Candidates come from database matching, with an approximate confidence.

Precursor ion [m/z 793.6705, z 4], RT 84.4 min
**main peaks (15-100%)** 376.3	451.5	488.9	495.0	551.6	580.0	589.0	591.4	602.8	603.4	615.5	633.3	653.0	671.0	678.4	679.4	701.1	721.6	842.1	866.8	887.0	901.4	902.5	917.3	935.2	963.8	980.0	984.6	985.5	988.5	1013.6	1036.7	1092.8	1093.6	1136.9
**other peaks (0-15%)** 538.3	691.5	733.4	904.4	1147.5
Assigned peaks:
* 376.3 = y1 +K(tmt)
* 733.4 = y4 +DNQ
* 901.4 = y6 +PA
* 451.5 = y6++
* 988.5 = y7 +S
* 495.0 = y7++
* 551.6 = y8++ +I
* 701.1 = y10++ +WL
* 984.6 = y15++
* 591.4 = b3 +(tmt)-FTL
* 678.4 = b4 +S
* 904.4 = b6 +PE
* 1147.5 = b8 +DQ
* 1092.8 = b17++
* 679.4 = b4 iso1
* 902.5 = y6 iso1
Potential peptides: {"(tmt)-FTLSPEDQGPLDIEWLISPADNQK(tmt)": "90%"}
Mods: a TMT 6/10/11-plex tag on the N-terminus and a TMT 6/10/11-plex tag on K24
Molecular formula: C138[13C]8H225N31[15N]2O45
Mass error: -0.4 ppm
Bonds covered: 11 of 23
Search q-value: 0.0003
Neutral mass: 3170.653 Da

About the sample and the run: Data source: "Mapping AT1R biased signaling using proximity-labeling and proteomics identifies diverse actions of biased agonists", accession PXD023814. Sample origin: Homo sapiens. Sample conditions: material: cells (streptavidin-enriched proximity-labeled proteins); genotype: doxycycline-inducible AT1R-APEX overexpression; extract: biotin-streptavidin enrichment; method: TMT multiplexed labeling, Orbitrap. Peptides were generated by digestion with trypsin. Ions fragmented via CID. Expect fragment mass errors of up to 0.5 m/z.